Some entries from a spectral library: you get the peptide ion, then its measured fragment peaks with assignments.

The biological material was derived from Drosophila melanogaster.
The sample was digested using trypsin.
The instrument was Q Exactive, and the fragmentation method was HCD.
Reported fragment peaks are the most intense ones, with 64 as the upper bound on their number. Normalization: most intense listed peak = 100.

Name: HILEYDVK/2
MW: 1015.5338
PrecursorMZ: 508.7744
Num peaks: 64
101.071 12
102.055 11 Imm-E
110.072 100 Imm-H
119.082 4
120.081 30
129.102 76 y1-H2O
130.086 39 y1-NH3
136.076 31 Imm-Y
138.066 8
143.081 4
147.113 61 y1
155.082 4
157.133 18
159.112 7
173.128 11
175.119 17
178.134 12
183.149 4
185.128 8
185.165 4
187.071 4
187.108 7
187.144 4
199.180 5 IL-CO internal
201.123 6
207.113 19
211.143 4
215.138 6 LE-CO internal
223.110 4
223.155 77 a2
225.098 4
226.118 6
227.175 4 IL internal
228.171 5 y2-H2O
230.113 5
237.123 8
243.133 12 LE internal
246.181 37 y2
251.150 41 b2
260.196 6
285.133 5
310.175 5
346.223 11 b3-H2O
361.209 5 y3
364.233 6 b3
384.157 4
390.129 4 EYD-H2O internal
404.183 6
408.139 4 EYD internal
469.257 9
493.277 7 b4
521.223 7 LEYD internal
524.271 6 y4
545.320 8
555.280 4
603.347 14
645.324 8
654.399 7
718.389 6
731.404 5
766.397 13 y6
771.364 12 b6
832.453 11
879.481 6 y7
Estimated confidence: 0.99

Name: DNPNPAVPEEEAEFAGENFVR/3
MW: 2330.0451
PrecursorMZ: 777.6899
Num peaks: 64
102.055 22 Imm-E
104.053 16
110.072 23
120.081 96 Imm-F
129.102 37
136.076 43
143.118 11
147.113 14
159.092 20
159.112 11
167.082 11
169.097 24
171.113 15
172.071 12
175.119 43 y1
183.149 14
184.108 15
191.118 12
199.108 23
201.087 13
201.124 11
212.103 76
217.081 12
219.114 13
227.102 39
230.077 20 b2
242.149 19
243.080 18
244.165 13
261.091 15
268.165 12 PAV internal
274.186 10 y2
356.145 42 PEE internal
380.194 27 PNPA internal
401.215 12
408.156 12
424.144 13 b4-NH3
441.171 14 b4
479.261 29 PNPAV internal
485.187 37 PEEE internal
535.299 23 y4
556.222 25 PEEEA internal
592.235 12 b6-NH3
609.260 13 b6
613.331 48
659.383 16
664.335 20 y5
685.265 27 PEEEAE internal
691.304 22 b7-NH3
708.331 29 b7
721.362 100 y6
741.429 12
758.454 15
779.532 10
792.399 69 y7
854.509 12
871.537 11
896.495 11
939.467 62 y8
960.505 11
1068.508 34 y9
1139.542 19 y10
1397.624 11 y12
1624.731 11
Estimated confidence: 0.99

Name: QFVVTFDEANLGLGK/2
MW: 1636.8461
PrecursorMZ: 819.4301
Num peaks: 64
101.071 33 a1
102.055 17 Imm-E
110.072 30
120.081 76 Imm-F
129.066 12
129.102 54 y1-H2O
130.086 19 y1-NH3
136.076 54
147.112 29 y1
159.091 17
173.128 15 VT-CO internal
175.119 18
183.112 10 VT-H2O internal
183.149 20
185.128 10
186.088 18 AN internal
186.122 11 y2-H2O
187.144 15
197.128 10
201.123 34 VT internal
203.118 11
204.134 42 y2
211.144 20
215.139 13
221.128 14
228.135 13 NL internal
230.130 34
231.113 63
242.150 10
245.076 13 DE internal
248.139 100 a2
258.123 57 b2-H2O
259.105 16 b2-NH3
276.134 97 b2
282.181 14
292.128 16
293.107 11
299.061 18
303.213 17
310.140 17
317.218 16 y3
330.181 19
339.202 29
357.191 45 b3-H2O
358.173 48 b3-NH3
374.240 61 y4
375.202 90 b3
456.261 17 b4-H2O
457.249 11
487.323 35 y5
520.277 14
521.279 25
540.283 14
601.367 26 y6
613.333 10
672.403 22 y7
801.447 22 y8
916.473 33 y9
927.457 11
1063.541 35 y10
1164.588 62 y11
1263.656 38 y12
1362.723 15 y13
1363.726 16 y13 isotope
Estimated confidence: 0.99